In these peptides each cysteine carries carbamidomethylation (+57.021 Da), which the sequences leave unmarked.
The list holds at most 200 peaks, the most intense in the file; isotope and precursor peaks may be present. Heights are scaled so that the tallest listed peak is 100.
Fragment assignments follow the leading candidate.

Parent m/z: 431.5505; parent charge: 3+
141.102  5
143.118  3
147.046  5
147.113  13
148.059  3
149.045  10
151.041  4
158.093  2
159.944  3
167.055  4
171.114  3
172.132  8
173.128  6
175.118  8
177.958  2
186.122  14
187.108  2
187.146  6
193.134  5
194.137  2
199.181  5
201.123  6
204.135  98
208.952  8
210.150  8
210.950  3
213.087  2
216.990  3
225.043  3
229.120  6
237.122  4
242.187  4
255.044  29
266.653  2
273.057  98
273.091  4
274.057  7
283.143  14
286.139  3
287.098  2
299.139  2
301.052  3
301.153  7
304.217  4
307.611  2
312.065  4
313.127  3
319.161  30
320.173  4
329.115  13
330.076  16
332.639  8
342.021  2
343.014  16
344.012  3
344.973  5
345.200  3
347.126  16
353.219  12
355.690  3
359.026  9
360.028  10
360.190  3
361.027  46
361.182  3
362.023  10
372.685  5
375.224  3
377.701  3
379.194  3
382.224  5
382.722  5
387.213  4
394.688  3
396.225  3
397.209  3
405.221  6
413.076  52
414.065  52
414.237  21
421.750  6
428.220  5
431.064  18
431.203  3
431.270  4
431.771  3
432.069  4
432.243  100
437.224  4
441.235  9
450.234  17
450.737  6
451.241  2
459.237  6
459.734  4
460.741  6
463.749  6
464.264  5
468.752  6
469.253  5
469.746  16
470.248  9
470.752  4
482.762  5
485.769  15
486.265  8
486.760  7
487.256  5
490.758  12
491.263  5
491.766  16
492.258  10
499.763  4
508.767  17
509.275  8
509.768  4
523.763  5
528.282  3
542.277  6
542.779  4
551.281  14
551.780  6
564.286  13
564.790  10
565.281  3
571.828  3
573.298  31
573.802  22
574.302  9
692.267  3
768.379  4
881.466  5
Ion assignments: 148.059 -> y1, 229.120 -> y2-18, 283.143 -> a2, 375.224 -> y3, 441.235 -> y7(2+), 482.762 -> y8-18(2+), 491.766 -> y8(2+), 523.763 -> b8(2+), 564.286 -> b9-18(2+), 564.790 -> b9-18(2+) iso1, 573.298 -> b9(2+), 573.802 -> b9(2+) iso1, 574.302 -> b9(2+) iso2, 692.267 -> b5, 768.379 -> y6, 881.466 -> y7
Peptide: FYTIEILKVE, carrying a calcium ion in place of two protons (+37.947 Da) at an undetermined site - 0.30

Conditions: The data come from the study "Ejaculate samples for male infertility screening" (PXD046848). The sample derives from Homo sapiens. The study compares the proteome of whole ejaculate with the proteomes of seminal plasma and spermatozoa separated from the same ejaculate. The aim is to judge whether ejaculate can serve as a simple specimen for protein markers of male fertility. Semen came from three healthy normozoospermic fertile donors; each fraction was measured by label-free shotgun proteomics with technical replicate injections. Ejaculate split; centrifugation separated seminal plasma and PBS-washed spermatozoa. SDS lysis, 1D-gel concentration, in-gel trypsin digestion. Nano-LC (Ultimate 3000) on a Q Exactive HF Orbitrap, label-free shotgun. Experimental condition: material: whole ejaculate; clinical group: healthy normozoospermic fertile. For digestion, trypsin was used. The peptides were measured on Q Exactive HF.